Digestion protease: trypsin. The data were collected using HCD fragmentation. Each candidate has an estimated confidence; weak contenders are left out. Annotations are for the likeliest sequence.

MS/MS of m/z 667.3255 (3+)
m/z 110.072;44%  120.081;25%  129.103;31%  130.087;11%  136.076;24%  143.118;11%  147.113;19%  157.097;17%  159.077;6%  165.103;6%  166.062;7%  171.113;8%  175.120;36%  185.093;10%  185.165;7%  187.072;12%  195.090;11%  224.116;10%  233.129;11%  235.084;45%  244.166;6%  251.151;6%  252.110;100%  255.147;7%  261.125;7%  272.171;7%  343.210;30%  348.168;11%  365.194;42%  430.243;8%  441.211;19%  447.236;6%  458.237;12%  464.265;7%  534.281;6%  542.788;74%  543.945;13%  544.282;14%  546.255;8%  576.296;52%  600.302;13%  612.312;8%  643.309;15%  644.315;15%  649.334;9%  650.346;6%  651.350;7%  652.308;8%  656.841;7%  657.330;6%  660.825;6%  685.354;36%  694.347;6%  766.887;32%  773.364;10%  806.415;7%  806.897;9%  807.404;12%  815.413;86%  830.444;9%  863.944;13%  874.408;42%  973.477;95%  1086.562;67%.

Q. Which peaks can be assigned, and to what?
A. y1 +R 175.120, y4 +PTG 430.243, y9++ 542.788, y10++ +D 600.302, y11++ +I 656.841, y12++ +G 685.354, y13++ +Y 766.887, y14++ +P 815.413, y15++ +P 863.944, y15+++ 576.296, b2 +AD 187.072, y14-H2O++ 806.415, y14-NH3++ 806.897, a2 159.077, internal PYGID 546.255, internal PPYGID 643.309, H immonium 110.072, Y immonium 136.076, y14-NH3++ 13C 807.404

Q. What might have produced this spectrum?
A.
1. ADSPPYGIDYPTHRPTGR (0.99)